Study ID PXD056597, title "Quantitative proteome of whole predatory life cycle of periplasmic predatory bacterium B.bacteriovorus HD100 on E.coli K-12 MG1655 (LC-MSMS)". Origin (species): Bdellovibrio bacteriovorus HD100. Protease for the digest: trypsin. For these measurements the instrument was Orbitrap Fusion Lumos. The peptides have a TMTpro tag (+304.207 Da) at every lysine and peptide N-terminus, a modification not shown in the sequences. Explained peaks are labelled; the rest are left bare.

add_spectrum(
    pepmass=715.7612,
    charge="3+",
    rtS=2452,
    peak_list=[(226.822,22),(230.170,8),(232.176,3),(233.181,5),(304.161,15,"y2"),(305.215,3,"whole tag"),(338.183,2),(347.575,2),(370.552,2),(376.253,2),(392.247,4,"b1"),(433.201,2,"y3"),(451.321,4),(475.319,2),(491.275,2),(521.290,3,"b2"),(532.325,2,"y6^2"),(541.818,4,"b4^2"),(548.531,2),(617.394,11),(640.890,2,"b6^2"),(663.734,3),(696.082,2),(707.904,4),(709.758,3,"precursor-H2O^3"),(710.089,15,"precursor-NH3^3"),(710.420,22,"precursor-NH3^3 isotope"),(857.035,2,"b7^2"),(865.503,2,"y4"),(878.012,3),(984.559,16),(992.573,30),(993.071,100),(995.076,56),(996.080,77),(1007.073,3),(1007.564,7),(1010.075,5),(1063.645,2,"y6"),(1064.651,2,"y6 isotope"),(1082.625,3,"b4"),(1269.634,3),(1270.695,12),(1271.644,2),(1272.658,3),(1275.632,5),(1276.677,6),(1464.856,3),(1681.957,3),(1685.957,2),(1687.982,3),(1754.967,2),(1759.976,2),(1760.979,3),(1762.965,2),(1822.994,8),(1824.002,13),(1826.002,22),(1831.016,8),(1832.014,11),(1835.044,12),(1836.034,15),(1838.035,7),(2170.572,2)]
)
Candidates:
* SEKEVVKEER (0.90)
Protein: Protease (Bd1077, Q6MNZ5)
Residues: 168-177
Residues whose order the peaks leave open: K3-E4, E9-R10